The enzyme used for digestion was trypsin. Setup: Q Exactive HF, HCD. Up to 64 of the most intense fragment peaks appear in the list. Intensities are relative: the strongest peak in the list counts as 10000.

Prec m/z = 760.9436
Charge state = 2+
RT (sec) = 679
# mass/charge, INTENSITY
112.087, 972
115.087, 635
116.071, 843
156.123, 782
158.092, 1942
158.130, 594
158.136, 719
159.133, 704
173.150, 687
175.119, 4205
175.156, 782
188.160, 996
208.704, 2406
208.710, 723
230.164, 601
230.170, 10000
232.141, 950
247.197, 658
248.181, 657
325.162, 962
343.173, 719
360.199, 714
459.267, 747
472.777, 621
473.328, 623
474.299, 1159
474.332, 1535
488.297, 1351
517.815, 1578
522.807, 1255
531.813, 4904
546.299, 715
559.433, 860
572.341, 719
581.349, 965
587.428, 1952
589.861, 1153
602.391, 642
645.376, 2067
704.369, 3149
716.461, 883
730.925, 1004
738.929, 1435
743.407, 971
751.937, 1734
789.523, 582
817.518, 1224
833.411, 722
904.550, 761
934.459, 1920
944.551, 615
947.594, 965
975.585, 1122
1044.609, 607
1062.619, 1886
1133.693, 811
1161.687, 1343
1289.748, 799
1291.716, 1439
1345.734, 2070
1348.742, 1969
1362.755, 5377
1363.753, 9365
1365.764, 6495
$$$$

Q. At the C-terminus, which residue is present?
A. R, arginine.

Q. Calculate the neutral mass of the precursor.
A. 1519.873 Da, which is the difference m/z − 1.00728 multiplied by 2.

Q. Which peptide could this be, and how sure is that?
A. [TMT6plex]-K[TMT6plex]TESASVQGR [very high]

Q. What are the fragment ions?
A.
- imm(R-NH3), 112.087
- y_1-NH3, 158.092
- y_1, 175.119
- whole tag, 230.170
- y_2, 232.141
- y_3-NH3, 343.173
- y_3, 360.199
- y_4, 459.267
- b_5 2+, 488.297
- b_6-H2O 2+, 522.807
- b_6 2+, 531.813
- y_5, 546.299
- a_1, 559.433
- b_7-H2O 2+, 572.341
- b_7 2+, 581.349
- b_1, 587.428
- b_8 2+, 645.376
- y_7, 704.369
- prec-H2O 2+, 751.937
- a_3, 789.523
- b_3, 817.518
- y_8, 833.411
- b_4, 904.550
- y_9, 934.459
- a_5, 947.594
- b_5, 975.585
- b_6-H2O, 1044.609
- b_6, 1062.619
- a_7, 1133.693
- b_7, 1161.687
- b_8, 1289.748

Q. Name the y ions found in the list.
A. y1, y2, y3, y4, y5, y7, y8 and y9.